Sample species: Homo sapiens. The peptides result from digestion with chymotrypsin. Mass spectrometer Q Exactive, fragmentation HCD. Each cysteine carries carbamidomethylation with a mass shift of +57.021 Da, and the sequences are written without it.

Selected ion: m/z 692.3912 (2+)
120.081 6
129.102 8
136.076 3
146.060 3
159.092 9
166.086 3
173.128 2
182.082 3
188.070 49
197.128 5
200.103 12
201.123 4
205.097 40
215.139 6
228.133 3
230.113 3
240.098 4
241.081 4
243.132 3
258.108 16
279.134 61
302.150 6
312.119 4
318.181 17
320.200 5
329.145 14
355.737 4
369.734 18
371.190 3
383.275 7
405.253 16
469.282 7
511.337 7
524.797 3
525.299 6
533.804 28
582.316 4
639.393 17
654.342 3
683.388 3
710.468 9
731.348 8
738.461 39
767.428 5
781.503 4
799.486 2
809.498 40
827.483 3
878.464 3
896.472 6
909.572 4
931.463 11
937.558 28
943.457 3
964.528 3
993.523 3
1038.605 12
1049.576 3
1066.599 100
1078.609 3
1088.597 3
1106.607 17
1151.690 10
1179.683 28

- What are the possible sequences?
  RLIQQVAQEIW (almost certain)

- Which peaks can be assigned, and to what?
  1066.599 is b9, 205.097 is y1, 809.498 is b7, 738.461 is b6, 1179.683 is b10, 533.804 is b9 2+, 937.558 is b8, 369.734 is b6 2+, 639.393 is b5, 318.181 is y2, 258.108 is int. QE, 405.253 is b7 2+, 329.145 is int. AQE, 200.103 is int. AQ, 1038.605 is a9, 1151.690 is a10, 159.092 is imm W, 710.468 is a6, 511.337 is b4, 383.275 is b3, 469.282 is b8 2+, 215.139 is int. EI-CO, 320.200 is b5 2+, 240.098 is int. QE-H2O, 781.503 is a7, 524.797 is b9-H2O 2+, 243.132 is int. EI, 1049.576 is b9-NH3, 371.190 is int. QEI, 683.388 is precursor-H2O 2+, 230.113 is int. QE-CO, 228.133 is int. QV

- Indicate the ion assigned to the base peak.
  It is b9 at m/z 1066.599: the first 9 residues (RLIQQVAQE), charge 1+.

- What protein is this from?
  ATP-binding cassette sub-family F member 2 (ABCF2, Q9UG63), residues 574 to 584.

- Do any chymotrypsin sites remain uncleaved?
  n = 1; after L2.

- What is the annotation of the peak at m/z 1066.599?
  Peak m/z 1066.599 -> b9: the first 9 residues (RLIQQVAQE), charge 1+.